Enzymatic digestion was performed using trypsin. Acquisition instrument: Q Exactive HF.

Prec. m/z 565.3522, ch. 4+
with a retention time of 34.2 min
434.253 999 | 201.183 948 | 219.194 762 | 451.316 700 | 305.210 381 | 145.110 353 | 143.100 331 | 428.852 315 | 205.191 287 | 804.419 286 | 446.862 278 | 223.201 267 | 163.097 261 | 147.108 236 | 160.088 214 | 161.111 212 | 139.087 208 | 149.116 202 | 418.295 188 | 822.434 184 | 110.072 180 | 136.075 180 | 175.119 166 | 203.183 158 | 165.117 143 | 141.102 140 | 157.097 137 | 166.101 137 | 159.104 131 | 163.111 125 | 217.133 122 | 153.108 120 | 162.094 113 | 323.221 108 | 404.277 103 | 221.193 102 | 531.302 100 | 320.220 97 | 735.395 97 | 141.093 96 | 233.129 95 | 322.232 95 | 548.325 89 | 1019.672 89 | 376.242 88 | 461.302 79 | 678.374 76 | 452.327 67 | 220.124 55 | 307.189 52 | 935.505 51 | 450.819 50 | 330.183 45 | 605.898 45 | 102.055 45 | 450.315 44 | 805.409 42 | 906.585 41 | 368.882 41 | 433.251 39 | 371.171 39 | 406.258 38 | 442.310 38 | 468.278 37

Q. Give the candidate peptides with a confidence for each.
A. [iTRAQ8plex]-EPFGSILDVLK[iTRAQ8plex]K[iTRAQ8plex] (0.99)

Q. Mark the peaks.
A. 102.055 immonium E, 305.210 whole tag, 406.258 a1, 434.253 b1, 442.310 y2 2+, 451.316 y1, 531.302 b2, 605.898 y5 2+, 678.374 b3, 735.395 b4, 804.419 b5-H2O, 822.434 b5, 935.505 b6

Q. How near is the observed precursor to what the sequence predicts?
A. The error is -0.7 ppm, given a calculated m/z of 565.3526.

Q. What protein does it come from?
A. NAD(P)H-hydrate epimerase (APOA1BP, A0A3Q1F1H0), residues 190 to 201.

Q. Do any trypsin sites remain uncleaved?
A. It contains 1, located after K11.

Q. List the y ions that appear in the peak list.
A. y1, y2 and y5.